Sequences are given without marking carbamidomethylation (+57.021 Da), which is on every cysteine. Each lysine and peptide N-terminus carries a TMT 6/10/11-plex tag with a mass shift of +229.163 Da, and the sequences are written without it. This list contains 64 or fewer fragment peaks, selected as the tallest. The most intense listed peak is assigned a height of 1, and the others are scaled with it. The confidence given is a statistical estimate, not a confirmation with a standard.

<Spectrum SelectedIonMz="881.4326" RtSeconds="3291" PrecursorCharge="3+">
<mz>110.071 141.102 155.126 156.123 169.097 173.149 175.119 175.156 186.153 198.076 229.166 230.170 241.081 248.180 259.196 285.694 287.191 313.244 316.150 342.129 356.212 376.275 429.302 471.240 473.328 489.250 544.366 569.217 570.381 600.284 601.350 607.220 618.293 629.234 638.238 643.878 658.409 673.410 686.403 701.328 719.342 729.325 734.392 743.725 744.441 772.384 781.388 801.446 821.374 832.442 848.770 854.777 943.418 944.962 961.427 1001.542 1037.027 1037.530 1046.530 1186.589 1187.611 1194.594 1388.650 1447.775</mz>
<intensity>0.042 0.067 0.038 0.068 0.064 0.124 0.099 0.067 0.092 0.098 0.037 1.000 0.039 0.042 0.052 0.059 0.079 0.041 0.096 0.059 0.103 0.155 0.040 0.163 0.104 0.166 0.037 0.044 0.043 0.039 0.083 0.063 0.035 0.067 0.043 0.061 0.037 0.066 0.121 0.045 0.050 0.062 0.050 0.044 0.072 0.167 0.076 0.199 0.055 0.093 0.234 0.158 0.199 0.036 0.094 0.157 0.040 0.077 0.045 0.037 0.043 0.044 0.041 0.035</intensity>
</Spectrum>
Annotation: 316.15 = y3, 673.41 = y4, 744.44 = y5, 1001.54 = y8, 1187.61 = y10, 801.45 = y12^2, 1037.53 = y16^2, 287.19 = b1, 569.22 = b3, 821.37 = b11^2, 356.21 = b2-98, 471.24 = b3-98, 600.28 = b4-98, 729.33 = b5-98, 943.42 = b7-98, 719.34 = b9-18^2, 772.38 = b11-98^2, 259.20 = a1, 848.77 = precursor-98^3, 601.35 = internal-DGKA, 230.17 = cleaved tag
ID: GS[Phospho]DEEVDGKADGAEAKPAE
How sure: very strong, 99%
Mods: phosphorylation on S2
Chemical formula: C99[13C]12H180N24[15N]3O44P
Mass error: +1.2 ppm
Matched intensity: 52%
Cleavages seen: 8 of 18
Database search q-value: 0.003
Measured neutral mass: 2641.276 Da
Specificity: one end was not made by the enzyme
Order not fixed by the main ion series: S2-D3, E4-D7, G8-K9, A10-D11, G12-E14, P17-E19

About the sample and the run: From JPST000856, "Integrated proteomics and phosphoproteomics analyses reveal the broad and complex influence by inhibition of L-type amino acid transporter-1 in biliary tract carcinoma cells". The sample was obtained from Homo sapiens. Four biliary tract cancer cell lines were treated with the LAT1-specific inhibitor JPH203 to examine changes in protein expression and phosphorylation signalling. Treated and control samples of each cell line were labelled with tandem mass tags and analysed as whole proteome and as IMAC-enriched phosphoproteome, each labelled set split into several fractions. The sample: strain: HuCCT1; material: biliary tract cancer cells; extract: IMAC phosphopeptide enrichment. Digestion enzyme: trypsin. The instrument was Q Exactive.